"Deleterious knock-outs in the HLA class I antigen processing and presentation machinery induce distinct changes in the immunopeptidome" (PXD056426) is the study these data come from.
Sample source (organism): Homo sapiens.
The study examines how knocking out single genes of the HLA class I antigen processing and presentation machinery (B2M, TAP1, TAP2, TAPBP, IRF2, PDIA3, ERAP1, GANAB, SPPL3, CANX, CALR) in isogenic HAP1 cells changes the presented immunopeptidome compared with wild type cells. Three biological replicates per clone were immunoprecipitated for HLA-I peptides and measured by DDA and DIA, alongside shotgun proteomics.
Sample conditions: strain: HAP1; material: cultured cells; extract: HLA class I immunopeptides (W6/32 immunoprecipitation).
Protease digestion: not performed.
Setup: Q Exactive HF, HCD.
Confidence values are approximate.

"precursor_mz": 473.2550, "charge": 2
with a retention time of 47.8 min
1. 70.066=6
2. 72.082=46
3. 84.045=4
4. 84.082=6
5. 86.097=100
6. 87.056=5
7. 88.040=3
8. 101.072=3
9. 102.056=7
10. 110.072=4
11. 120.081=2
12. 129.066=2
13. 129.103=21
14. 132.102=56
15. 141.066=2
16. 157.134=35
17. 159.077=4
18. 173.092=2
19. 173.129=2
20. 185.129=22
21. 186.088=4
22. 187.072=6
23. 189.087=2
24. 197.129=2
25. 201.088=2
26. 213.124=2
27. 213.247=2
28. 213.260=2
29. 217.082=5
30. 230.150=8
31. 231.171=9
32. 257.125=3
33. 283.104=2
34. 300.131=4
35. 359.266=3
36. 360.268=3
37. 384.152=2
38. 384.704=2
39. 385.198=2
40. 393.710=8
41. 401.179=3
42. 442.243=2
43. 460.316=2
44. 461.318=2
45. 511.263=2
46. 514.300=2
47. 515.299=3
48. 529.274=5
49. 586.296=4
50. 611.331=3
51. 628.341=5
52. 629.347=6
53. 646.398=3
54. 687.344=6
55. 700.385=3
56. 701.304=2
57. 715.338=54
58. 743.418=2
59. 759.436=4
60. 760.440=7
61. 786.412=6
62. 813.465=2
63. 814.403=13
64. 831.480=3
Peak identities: 132.102 = y1, 231.171 = y2, 759.436 = y7, 187.072 = b2, 442.243 = b4, 586.296 = b6, 715.338 = b7, 814.403 = b8, 159.077 = a2, 687.344 = a7, 786.412 = a8, 189.087 = SE-CO internal, 217.082 = SE internal, 72.082 = immonium V, 84.045 = immonium E-H2O, 86.097 = immonium L/I, 102.056 = immonium E
Top candidate: GEVRGSEVL [0.90]
PTMs: none | Theoretical neutral mass: 944.4927 Da | Intensity explained: 60% | Bond coverage: 5 of 8 | From protein: Polycomb protein SCMH1 (SCMH1, Q96GD3) | Stretches of unproven order: G1-E2, V3-R4, G5-S6